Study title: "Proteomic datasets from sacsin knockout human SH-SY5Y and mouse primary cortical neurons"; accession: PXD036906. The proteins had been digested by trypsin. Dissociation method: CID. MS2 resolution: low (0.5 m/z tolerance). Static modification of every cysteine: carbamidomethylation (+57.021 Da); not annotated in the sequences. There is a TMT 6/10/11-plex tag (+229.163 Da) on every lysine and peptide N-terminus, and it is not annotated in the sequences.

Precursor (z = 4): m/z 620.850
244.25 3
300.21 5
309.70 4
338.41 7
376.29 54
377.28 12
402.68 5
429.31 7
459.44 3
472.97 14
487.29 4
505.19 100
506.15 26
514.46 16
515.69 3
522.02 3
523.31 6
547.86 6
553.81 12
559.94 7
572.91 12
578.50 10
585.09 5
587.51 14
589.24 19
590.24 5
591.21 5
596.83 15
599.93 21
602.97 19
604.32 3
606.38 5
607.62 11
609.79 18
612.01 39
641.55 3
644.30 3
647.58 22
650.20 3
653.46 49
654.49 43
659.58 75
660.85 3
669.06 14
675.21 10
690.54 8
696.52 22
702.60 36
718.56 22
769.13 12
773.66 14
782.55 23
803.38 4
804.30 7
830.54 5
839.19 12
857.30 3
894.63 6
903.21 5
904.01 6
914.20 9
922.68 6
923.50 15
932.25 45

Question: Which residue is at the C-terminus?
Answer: It is lysine (K).

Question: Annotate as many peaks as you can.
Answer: y1 = 376.29, y2 = 505.19, y4 = 675.21, y5 = 804.30, y5²⁺ = 402.68, y8²⁺ = 572.91, y10²⁺ = 718.56, y11²⁺ = 769.13, b3 = 589.24, b6 = 857.30, b9²⁺ = 587.51, b10²⁺ = 669.06, b12²⁺ = 782.55, b13²⁺ = 839.19, b15²⁺ = 932.25, y2-H2O = 487.29, b9-H2O²⁺ = 578.50, y1 isotope = 377.28, y2 isotope = 506.15, b3 isotope = 590.24

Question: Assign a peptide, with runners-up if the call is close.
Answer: VLFPGNSTQYNILEGLEK (confidence 99%)

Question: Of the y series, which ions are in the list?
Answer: y1, y2, y4, y5, y8, y10 and y11.